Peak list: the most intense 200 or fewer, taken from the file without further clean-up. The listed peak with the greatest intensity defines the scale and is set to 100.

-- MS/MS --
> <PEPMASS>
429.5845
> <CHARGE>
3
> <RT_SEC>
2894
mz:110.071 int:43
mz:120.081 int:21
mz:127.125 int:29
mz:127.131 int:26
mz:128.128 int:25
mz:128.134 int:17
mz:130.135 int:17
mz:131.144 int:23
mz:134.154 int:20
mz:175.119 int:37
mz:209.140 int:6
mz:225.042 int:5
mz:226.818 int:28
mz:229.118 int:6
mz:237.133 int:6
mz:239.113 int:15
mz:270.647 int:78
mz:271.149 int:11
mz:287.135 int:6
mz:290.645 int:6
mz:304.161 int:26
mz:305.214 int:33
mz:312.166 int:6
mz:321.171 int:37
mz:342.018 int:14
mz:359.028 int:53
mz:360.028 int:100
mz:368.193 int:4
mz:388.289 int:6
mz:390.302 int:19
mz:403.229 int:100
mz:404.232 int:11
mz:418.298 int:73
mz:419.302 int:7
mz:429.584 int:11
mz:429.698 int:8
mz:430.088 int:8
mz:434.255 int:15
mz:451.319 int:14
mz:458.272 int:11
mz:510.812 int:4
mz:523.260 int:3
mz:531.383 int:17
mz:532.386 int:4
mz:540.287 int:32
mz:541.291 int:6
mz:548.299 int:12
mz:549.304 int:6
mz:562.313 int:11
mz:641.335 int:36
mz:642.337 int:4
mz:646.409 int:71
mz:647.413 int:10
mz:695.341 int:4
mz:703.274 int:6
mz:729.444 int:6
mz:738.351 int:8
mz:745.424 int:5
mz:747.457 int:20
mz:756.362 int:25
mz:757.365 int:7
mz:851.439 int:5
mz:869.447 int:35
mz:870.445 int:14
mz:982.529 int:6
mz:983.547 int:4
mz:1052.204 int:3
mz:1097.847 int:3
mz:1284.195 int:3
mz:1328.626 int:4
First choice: [TMTpro]-ILDTHVER
Confidence in the match: 99%
Molecular formula: C50[13C]7H96N14[15N]2O17
Calculated mass: 1285.7315 Da
Mass error: +0.1 ppm
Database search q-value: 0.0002
Measured neutral mass: 1285.732 Da
Residues the ladder does not order: none
Peak assignments:
- 175.119: y1
- 304.161: y2
- 403.229: y3
- 540.287: y4
- 270.647: y4 2+
- 641.335: y5
- 321.171: y5 2+
- 756.362: y6
- 869.447: y7
- 418.298: b1
- 531.383: b2
- 646.409: b3
- 747.457: b4
- 287.135: y2-NH3
- 523.260: y4-NH3
- 312.166: y5-H2O 2+
- 738.351: y6-H2O
- 851.439: y7-H2O
- 729.444: b4-H2O
- 390.302: a1
- 429.584: prec 3+
- 209.140: internal HV-CO
- 229.118: internal LD
- 237.133: internal HV
- 239.113: internal TH
- 110.071: immonium H
- 305.214: cleaved tag
- 127.125: tag reporter
- 127.131: tag reporter
- 128.128: tag reporter
- 128.134: tag reporter
- 130.135: tag reporter
- 131.144: tag reporter
- 134.154: tag reporter
- 271.149: y4 2+ iso1
- 404.232: y3 iso1
- 419.302: b1 iso1
- 532.386: b2 iso1
- 541.291: y4 iso1
- 642.337: y5 iso1
- 647.413: b3 iso1
- 757.365: y6 iso1
- 870.445: y7 iso1

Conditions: Digestion was done with trypsin. Instrument: Orbitrap Fusion Lumos.